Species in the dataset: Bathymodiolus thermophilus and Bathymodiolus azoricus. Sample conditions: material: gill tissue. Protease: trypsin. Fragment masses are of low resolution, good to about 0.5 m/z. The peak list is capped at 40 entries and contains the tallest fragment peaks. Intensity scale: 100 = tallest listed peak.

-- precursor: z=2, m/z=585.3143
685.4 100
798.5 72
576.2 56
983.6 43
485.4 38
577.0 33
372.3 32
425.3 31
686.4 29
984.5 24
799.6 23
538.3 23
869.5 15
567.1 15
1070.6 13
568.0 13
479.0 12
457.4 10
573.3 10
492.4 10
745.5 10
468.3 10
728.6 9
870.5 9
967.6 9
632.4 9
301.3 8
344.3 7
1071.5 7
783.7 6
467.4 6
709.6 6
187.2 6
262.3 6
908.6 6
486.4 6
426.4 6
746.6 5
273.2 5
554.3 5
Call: VSNAIFIYDK
P(correct): 0.99
Not ruled out: none found
Calculated monoisotopic mass: 1168.6128 Da
Error: +1.0 ppm
Intensity explained: 83%
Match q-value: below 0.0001
Ion assignments: 187.2 = b2 | 262.3 = y2 | 273.2 = a3 | 301.3 = b3 | 344.3 = a4 | 372.3 = b4 | 425.3 = y3 | 426.4 = y3 iso1 | 467.4 = b5-H2O | 468.3 = b5-NH3 | 485.4 = b5 | 486.4 = b5 iso1 | 492.4 = y8²⁺ | 538.3 = y4 | 576.2 = precursor-H2O²⁺ | 632.4 = b6 | 685.4 = y5 | 686.4 = y5 iso1 | 745.5 = b7 | 746.6 = b7 iso1 | 798.5 = y6 | 799.6 = y6 iso1 | 869.5 = y7 | 870.5 = y7 iso1 | 908.6 = b8 | 983.6 = y8 | 984.5 = y8 iso1 | 1070.6 = y9 | 1071.5 = y9 iso1